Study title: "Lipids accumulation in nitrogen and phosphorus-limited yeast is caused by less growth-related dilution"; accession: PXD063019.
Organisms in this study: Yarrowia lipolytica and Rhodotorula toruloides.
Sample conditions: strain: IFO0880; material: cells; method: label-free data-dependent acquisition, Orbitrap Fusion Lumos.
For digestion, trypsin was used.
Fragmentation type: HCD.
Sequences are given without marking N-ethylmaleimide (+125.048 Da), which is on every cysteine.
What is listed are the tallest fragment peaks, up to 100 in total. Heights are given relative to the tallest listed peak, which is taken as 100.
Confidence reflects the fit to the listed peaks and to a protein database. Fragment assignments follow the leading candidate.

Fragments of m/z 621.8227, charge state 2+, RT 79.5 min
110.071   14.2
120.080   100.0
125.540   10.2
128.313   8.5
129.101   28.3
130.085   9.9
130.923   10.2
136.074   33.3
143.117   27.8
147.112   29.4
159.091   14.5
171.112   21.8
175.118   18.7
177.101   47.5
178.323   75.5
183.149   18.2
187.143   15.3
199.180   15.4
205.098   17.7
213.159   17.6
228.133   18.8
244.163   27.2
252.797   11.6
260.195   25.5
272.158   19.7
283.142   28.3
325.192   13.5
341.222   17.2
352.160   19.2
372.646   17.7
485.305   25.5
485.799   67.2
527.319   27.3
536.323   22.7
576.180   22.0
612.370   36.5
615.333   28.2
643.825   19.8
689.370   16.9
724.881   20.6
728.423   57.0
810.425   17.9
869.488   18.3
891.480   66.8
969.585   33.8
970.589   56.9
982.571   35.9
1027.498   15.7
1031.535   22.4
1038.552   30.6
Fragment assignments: imm. F = 120.080, y1-H2O = 129.101, y1-NH3 = 130.085, imm. Y = 136.074, y1 = 147.112, a2 = 177.101, b2 = 205.098, y2 = 244.163, b3 = 352.160, y5 = 615.333, y6 = 728.423, y7 = 891.480, y8 = 1038.552
First choice: GFFYLEELPK
Probability correct: 99%
Mods: none
Formula: C62H87N11O16
Calculated mass: 1241.6332 Da
Mass error: -1.9 ppm
Matched intensity: 36%
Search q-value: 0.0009
Neutral mass: 1241.631 Da
Order taken from the database: G1-F2, E6-L8